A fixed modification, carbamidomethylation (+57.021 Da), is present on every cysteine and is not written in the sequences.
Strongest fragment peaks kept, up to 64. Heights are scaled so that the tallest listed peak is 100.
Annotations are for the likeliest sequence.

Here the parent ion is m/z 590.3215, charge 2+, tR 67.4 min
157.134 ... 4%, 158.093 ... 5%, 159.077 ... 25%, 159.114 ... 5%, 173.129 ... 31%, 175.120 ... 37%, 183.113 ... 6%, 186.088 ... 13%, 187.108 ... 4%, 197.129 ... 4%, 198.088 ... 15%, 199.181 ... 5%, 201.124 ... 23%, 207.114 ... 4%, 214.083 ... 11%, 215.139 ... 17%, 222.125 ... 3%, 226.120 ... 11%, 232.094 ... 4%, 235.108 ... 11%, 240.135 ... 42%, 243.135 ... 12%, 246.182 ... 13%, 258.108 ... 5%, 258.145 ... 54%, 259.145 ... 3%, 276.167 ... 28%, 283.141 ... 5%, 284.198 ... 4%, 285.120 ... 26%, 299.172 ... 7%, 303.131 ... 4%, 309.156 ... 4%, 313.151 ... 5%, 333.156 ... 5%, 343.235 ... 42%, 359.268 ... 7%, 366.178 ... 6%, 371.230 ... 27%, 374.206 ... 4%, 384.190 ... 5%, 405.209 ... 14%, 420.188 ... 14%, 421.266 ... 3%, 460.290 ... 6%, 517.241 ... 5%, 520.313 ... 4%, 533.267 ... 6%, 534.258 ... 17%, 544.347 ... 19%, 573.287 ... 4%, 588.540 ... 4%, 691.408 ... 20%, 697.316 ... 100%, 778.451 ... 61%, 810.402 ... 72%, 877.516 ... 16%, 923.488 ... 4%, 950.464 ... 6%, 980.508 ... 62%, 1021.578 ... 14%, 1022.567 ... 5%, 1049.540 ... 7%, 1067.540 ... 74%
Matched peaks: y2 +VK 246.18, y3 +I 359.27, y5 +GQ 544.35, y7 +SF 778.45, y8 +V 877.52, y10 +GS 1021.58, b2 +AS 159.08, b4 +GS 303.13, b3-H2O 198.09, b4-H2O 285.12, b5-H2O 384.19, internal-SGS-H2O 214.08, internal-SGS 232.09, internal-GQI 299.17, internal-FGQ 333.16, internal-SFGQ 420.19
Ranking: {"ASGSVSFGQIVK": "firm, 99%"}
Modified residues: none
Bond coverage: 6 of 11
Precursor neutral mass: 1178.628 Da

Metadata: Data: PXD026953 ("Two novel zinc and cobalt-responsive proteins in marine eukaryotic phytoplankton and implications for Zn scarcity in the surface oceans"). Conditions of this sample: organism: Thalassiosira pseudonana; strain: CCMP1335; material: whole cells; treatment: cobalt added (no zinc); time: log phase; medium: EDTA-buffered trace metal seawater medium. The protein sample was treated with trypsin for digestion. Measurements were performed with Q Exactive as the instrument.